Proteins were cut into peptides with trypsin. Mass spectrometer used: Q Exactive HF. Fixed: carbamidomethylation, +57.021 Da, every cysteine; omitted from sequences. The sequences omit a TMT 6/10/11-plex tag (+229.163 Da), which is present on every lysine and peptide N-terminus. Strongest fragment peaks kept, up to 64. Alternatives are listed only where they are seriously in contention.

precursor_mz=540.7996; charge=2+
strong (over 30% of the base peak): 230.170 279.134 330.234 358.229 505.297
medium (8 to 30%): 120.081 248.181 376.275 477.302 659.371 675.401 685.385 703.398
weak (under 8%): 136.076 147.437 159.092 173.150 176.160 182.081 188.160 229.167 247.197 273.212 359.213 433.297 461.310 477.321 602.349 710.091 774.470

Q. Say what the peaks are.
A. y(1) +Y 182.081, y(2) +P 279.134, b(1) +Q 358.229, b(2) +F 505.297, b(3) +P 602.349, b(4) +T 703.398, b(4)-H2O 685.385, a(1) 330.234, a(2) 477.302, a(4) 675.401, imm. F 120.081, imm. Y 136.076, whole tag 230.170

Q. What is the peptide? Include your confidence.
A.
* QFPTVPY (confident)

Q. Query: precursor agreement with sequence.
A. We calculate m/z 540.8000, so the error is -0.7 ppm.